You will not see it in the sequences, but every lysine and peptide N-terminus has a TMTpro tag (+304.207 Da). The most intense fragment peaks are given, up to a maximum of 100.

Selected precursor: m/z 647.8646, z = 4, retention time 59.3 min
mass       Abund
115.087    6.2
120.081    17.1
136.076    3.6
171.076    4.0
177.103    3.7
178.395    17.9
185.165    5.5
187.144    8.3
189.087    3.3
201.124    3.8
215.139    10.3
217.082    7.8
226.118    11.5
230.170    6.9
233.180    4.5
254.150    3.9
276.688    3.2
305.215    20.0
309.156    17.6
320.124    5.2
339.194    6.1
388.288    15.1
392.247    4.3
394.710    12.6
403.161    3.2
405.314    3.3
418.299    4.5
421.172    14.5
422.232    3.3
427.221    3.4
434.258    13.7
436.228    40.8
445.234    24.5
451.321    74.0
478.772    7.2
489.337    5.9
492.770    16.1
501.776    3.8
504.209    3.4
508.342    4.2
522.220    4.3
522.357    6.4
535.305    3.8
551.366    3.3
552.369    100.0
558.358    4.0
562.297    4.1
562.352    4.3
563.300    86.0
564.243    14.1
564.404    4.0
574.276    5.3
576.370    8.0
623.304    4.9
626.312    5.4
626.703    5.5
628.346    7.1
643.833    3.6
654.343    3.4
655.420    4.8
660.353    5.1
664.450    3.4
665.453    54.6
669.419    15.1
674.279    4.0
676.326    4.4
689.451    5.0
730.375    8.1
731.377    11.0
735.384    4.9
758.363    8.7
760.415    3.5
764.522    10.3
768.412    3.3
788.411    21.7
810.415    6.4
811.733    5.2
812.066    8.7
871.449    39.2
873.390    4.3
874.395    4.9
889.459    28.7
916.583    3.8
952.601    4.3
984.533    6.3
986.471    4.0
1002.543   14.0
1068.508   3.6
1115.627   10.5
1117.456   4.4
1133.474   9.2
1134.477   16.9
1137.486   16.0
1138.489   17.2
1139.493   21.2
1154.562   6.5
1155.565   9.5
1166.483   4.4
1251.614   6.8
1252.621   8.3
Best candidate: EEPQTIITGFDTSTVITK - high, 99%
Chemical formula: C103[13C]14H192N22[15N]4O38 | Calculated mass: 2587.4242 Da | Matched intensity: 51% | Bonds covered: 12 of 17 | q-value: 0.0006 | Source protein: Negative regulator of RAS-cAMP pathway (MKS1, P34072) | Residues: 190-207 | Residues the ladder does not order: T8-T12, S13-T14
Assigned peaks: {"immonium F": 120.08, "int. TS-H2O": 171.08, "int. TI-CO": 187.14, "int. TS": 189.09, "int. TV": 201.12, "int. TI": 215.14, "int. DT": 217.08, "int. PQ": 226.12, "y_2^2": 276.69, "whole tag": 305.22, "int. GFD": 320.12, "int. TGFD": 421.17, "b_1": 434.26, "y_1": 451.32, "a_2": 535.31, "y_2": 552.37, "b_2": 563.30, "b_3": 660.35, "y_3": 665.45, "a_4": 760.42, "y_4": 764.52, "b_4": 788.41, "b_5-H2O": 871.45, "b_5": 889.46, "y_6": 952.60, "b_6-H2O": 984.53, "b_6": 1002.54, "b_7": 1115.63}

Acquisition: Source organism: Saccharomyces cerevisiae. Digestion was done with trypsin. Fragmentation was carried out by HCD.